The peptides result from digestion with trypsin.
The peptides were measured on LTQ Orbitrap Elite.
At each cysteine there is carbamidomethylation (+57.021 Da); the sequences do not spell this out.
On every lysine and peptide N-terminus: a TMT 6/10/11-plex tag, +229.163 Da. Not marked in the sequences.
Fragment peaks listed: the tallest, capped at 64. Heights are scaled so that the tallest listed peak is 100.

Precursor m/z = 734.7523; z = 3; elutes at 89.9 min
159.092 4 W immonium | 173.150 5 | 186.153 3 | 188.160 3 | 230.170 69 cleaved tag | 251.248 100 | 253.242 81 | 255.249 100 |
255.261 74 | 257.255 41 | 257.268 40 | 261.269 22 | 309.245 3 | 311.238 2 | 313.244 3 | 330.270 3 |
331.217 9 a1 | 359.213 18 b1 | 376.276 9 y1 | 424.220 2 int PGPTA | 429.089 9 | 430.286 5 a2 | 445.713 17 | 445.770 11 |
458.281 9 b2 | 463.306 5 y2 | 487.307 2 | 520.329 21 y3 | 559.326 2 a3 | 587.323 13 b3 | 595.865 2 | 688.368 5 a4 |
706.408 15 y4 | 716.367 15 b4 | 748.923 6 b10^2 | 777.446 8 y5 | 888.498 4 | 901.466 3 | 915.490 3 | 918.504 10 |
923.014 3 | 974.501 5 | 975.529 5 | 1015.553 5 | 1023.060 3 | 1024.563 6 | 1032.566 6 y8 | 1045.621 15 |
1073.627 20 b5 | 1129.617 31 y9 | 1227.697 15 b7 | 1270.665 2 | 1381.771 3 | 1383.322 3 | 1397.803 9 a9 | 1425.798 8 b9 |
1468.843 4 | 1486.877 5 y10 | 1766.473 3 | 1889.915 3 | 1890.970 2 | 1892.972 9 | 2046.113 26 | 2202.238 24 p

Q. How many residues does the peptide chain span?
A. A total of 14 residues.

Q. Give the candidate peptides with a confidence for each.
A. {"EVEEKPGPTAWGSK": "99%"}

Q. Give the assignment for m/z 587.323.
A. It is b3 at m/z 587.323: the first 3 residues (EVE), charge 1+.

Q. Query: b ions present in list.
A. b1, b2, b3, b4, b5, b7, b9 and b10.

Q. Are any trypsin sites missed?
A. Missed cleavages: none.